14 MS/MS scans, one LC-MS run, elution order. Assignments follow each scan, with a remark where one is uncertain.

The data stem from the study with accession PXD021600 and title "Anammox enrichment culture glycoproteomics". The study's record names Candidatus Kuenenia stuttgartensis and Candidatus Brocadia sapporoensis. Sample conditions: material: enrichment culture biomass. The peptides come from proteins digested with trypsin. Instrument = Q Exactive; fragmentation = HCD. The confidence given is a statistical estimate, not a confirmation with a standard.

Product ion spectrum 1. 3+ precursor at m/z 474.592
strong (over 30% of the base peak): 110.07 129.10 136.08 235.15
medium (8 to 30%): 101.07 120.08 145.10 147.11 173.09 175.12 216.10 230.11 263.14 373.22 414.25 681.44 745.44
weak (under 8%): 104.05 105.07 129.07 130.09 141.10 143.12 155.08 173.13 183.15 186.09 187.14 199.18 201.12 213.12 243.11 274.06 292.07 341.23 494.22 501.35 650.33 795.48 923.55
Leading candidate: YVTAGANPM(ox)ALK(me)R (speculative, 35%)
Peaks accounted for: [(136.08, "Y immonium"), (235.15, "a2+"), (145.10, "int. TA-CO"), (681.44, "y6-CH4SO+"), (373.22, "y6++"), (745.44, "y6+"), (173.09, "int. TA"), (175.12, "y1+"), (230.11, "int. TAG"), (101.07, "int. AG-CO"), (263.14, "b2+"), (129.07, "int. AG"), (155.08, "int. TA-H2O"), (173.13, "int. VT-CO"), (201.12, "int. VT"), (923.55, "y9-CH4SO+"), (795.48, "y7-CH4SO+"), (341.23, "y6-CH4SO++"), (501.35, "y4+"), (186.09, "int. AN"), (104.05, "M immonium"), (243.11, "int. GAN")]

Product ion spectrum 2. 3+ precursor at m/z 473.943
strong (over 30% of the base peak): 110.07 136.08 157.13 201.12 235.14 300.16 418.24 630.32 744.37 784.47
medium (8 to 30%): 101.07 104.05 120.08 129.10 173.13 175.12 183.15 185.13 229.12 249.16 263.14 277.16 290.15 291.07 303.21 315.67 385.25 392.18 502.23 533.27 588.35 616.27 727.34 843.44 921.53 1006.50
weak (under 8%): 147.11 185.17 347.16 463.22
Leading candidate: LSGLQHPVATLQR (fair, 80%)
Peaks accounted for: [(784.47, "y7+"), (201.12, "b2+"), (110.07, "H immonium"), (175.12, "y1+"), (173.13, "a2+"), (101.07, "Q immonium"), (921.53, "y8+"), (588.35, "y5+"), (385.25, "int. VATL")]

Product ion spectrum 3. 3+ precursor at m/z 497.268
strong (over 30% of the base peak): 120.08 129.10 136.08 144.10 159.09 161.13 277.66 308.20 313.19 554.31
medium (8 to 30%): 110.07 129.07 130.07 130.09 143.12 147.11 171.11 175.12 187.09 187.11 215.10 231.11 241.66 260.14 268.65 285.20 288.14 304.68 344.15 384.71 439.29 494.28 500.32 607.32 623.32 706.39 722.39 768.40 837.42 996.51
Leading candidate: not identified

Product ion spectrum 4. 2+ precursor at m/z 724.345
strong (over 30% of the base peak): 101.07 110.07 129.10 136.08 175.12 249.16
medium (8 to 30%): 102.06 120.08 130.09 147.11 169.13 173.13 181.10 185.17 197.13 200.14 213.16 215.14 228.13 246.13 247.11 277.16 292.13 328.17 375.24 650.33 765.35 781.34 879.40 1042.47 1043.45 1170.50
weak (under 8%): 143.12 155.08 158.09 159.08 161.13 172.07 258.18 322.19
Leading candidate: LYQYNN(deam)GSMSLR with an M+1 precursor (speculative, 25%)
Peaks accounted for: [(136.08, "Y immonium"), (175.12, "y1+"), (249.16, "a2+"), (101.07, "Q immonium"), (650.33, "y6+"), (1042.47, "y9+"), (879.40, "y8+"), (277.16, "b2+"), (292.13, "int. YQ"), (765.35, "y7+"), (375.24, "y3+"), (158.09, "y1-NH3+")]

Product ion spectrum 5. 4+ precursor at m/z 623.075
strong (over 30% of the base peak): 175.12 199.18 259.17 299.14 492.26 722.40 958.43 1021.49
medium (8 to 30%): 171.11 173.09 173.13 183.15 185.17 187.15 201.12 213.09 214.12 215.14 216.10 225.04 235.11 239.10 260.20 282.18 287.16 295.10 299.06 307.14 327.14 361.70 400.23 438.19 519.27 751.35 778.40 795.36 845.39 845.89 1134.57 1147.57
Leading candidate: VNTNDNTPAIIHTEFVPNNHLK with an M+1 precursor (tentative, 55%)
Peaks accounted for: [(722.40, "y6+"), (214.12, "b2+"), (260.20, "y2+"), (361.70, "y6++")]

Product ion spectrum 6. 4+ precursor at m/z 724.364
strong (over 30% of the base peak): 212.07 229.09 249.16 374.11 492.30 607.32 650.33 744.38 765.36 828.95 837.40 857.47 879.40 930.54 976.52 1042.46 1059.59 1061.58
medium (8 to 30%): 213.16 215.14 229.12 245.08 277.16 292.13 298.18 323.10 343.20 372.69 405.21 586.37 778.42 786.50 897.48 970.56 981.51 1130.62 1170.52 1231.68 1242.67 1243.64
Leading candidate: NNQDETAAVSAHTGAGKGNTIIHDFGVR(me) (speculative, 35%)
Peaks accounted for: [(492.30, "y4+"), (744.38, "y6+"), (857.47, "y7+"), (212.07, "b2-NH3+"), (607.32, "y5+"), (976.52, "y19++"), (828.95, "y16++"), (229.09, "b2+"), (1061.58, "y21++"), (778.42, "y15++"), (1242.67, "y11+"), (343.20, "int. TAAV"), (372.69, "y6++"), (897.48, "y17++"), (970.56, "y8+"), (215.14, "int. TI"), (245.08, "int. DE")]

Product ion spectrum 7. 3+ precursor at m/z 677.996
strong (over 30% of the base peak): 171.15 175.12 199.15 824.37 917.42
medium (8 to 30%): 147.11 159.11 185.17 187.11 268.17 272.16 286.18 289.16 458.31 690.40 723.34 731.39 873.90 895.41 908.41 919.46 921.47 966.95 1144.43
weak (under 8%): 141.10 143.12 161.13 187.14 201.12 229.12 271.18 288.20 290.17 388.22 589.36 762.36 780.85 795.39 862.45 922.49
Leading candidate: VVSVSDSTTNTGGDTMGIIR with a sodium ion in place of a proton (+21.982 Da); the site is not settled (good, 90%)
Peaks accounted for: [(917.42, "y18++"), (171.15, "a2+"), (199.15, "b2+"), (824.37, "y16++"), (175.12, "y1+"), (690.40, "y6+"), (159.11, "int. VS-CO"), (268.17, "b3-H2O+"), (187.11, "int. VS"), (873.90, "y17++"), (458.31, "y4+"), (908.41, "y18-H2O++"), (286.18, "b3+"), (966.95, "y19++"), (780.85, "y15++"), (288.20, "y2+"), (589.36, "y5+"), (271.18, "y2-NH3+"), (862.45, "y8+")]

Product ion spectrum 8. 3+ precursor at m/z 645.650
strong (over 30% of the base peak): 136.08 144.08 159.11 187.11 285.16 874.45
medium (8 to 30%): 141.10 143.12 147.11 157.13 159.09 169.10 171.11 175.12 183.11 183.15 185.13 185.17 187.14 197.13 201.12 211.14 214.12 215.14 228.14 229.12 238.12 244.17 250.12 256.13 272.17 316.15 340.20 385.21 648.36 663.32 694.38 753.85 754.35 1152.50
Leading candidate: SVELPASVDMDKVNAECK (good, 90%)
Peaks accounted for: [(159.11, "a2+"), (187.11, "b2+"), (285.16, "int. VNA"), (147.11, "y1+"), (316.15, "b3+"), (169.10, "b2-H2O+"), (256.13, "int. PAS"), (754.35, "y14++ 13C"), (250.12, "y2+"), (753.85, "y14++"), (1152.50, "y10+"), (238.12, "int. PAS-H2O"), (663.32, "y6+")]

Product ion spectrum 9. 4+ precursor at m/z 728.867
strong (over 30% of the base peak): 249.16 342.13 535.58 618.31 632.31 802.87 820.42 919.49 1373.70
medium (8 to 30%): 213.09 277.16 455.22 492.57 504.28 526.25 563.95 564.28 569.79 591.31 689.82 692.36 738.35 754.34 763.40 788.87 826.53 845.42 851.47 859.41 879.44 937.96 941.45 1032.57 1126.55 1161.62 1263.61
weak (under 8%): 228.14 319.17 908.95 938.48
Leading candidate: not identified

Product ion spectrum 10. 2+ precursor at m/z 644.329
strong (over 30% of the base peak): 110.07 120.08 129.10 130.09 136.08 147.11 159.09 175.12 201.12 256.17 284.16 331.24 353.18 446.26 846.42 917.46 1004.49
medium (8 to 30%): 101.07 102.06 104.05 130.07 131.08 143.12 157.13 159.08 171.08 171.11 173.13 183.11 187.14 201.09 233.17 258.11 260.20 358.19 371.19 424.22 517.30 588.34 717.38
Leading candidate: (fo)-AALSAEEAADALK (good, 90%)
Peaks accounted for: [(129.10, "y1-H2O+"), (284.16, "b3+"), (353.18, "b4-H2O+"), (147.11, "y1+"), (1004.49, "y10+"), (256.17, "a3+"), (130.09, "y1-NH3+"), (331.24, "y3+"), (201.12, "int. LS"), (846.42, "y8+"), (917.46, "y9+"), (446.26, "y4+"), (424.22, "b5-H2O+"), (588.34, "y6+"), (371.19, "b4+"), (517.30, "y5+"), (717.38, "y7+"), (102.06, "E immonium"), (260.20, "y2+"), (171.08, "b2+"), (159.08, "int. SA"), (183.11, "int. LS-H2O"), (201.09, "int. AE"), (173.13, "int. LS-CO"), (258.11, "int. AAD"), (131.08, "int. SA-CO")]

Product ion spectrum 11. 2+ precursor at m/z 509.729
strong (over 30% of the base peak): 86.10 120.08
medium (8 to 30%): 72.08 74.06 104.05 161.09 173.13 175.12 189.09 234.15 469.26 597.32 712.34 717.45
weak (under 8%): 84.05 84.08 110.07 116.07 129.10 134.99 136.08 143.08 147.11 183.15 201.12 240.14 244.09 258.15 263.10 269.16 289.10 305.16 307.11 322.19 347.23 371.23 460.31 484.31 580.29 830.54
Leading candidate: (fo)-MFDQFFR (good, 85%)
Peaks accounted for: [(120.08, "F immonium"), (175.12, "y1+"), (712.34, "y5+"), (597.32, "y4+"), (469.26, "y3+"), (104.05, "M immonium"), (322.19, "y2+"), (289.10, "b2-H2O+"), (580.29, "y4-NH3+"), (84.05, "Q-NH3 immonium"), (244.09, "int. DQ"), (305.16, "y2-NH3+"), (263.10, "int. FD"), (307.11, "b2+")]

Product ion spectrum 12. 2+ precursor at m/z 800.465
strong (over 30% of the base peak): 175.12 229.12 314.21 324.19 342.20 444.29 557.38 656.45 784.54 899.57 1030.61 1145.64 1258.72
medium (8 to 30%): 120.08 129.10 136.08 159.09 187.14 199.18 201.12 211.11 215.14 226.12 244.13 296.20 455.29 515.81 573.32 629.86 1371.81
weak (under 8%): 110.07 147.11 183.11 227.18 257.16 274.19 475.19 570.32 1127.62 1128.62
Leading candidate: (fo)-VTILDMDKVLGLVR (good, 90%)
Peaks accounted for: [(342.20, "b3+"), (1145.64, "y10+"), (1258.72, "y11+"), (324.19, "b3-H2O+"), (784.54, "y7+"), (229.12, "b2+"), (1030.61, "y9+"), (557.38, "y5+"), (899.57, "y8+"), (175.12, "y1+"), (656.45, "y6+"), (314.21, "a3+"), (444.29, "y4+"), (455.29, "b4+"), (629.86, "y11++"), (211.11, "b2-H2O+"), (573.32, "y10++"), (187.14, "int. TI-CO"), (199.18, "int. IL-CO"), (1371.81, "y12+"), (201.12, "a2+"), (244.13, "int. DK"), (215.14, "int. TI"), (515.81, "y9++"), (1128.62, "y10-H2O+ 13C"), (1127.62, "y10-H2O+"), (274.19, "y2+"), (570.32, "b5+"), (475.19, "int. LDMD"), (257.16, "y2-NH3+"), (227.18, "int. IL")]

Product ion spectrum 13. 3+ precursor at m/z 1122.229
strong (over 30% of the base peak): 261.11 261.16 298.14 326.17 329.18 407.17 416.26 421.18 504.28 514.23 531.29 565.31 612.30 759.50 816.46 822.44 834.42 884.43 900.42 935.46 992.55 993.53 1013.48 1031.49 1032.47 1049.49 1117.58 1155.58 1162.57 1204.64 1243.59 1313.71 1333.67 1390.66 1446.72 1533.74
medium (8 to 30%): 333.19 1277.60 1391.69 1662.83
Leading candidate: LPEGSVW(ox)DITEFLLSQSGNLLNTNTDSLER (tentative, 40%)
Peaks accounted for: [(1049.49, "y9+"), (1162.57, "y10+"), (1243.59, "b11+"), (1390.66, "b12+"), (504.28, "y4+"), (935.46, "y8+"), (900.42, "b8+"), (1533.74, "y14+"), (1446.72, "y13+"), (565.31, "b6-H2O+"), (329.18, "int. LSQ"), (1032.47, "y9-NH3+"), (1013.48, "b9+"), (1031.49, "y9-H2O+"), (1391.69, "y24++")]

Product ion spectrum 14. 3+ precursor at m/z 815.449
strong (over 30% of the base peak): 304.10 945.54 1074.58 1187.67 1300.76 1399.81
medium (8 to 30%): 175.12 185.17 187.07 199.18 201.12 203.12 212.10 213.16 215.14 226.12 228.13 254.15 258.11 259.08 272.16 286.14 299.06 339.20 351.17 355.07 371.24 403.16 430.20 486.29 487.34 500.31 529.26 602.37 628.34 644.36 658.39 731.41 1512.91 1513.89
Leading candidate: N(deam)GMVLGEASALVILETLEDALKR with an M+1 precursor (good, 90%)
Peaks accounted for: [(304.10, "b3+"), (1187.67, "y10+"), (1300.76, "y11+"), (1074.58, "y9+"), (1399.81, "y12+"), (945.54, "y8+"), (403.16, "b4+"), (175.12, "y1+"), (487.34, "y4+"), (185.17, "int. VL-CO"), (1512.91, "y13+"), (272.16, "int. SAL"), (213.16, "int. VL"), (187.07, "int. GE"), (254.15, "int. SAL-H2O"), (258.11, "int. GEA"), (602.37, "y5+"), (215.14, "int. TL"), (731.41, "y6+")]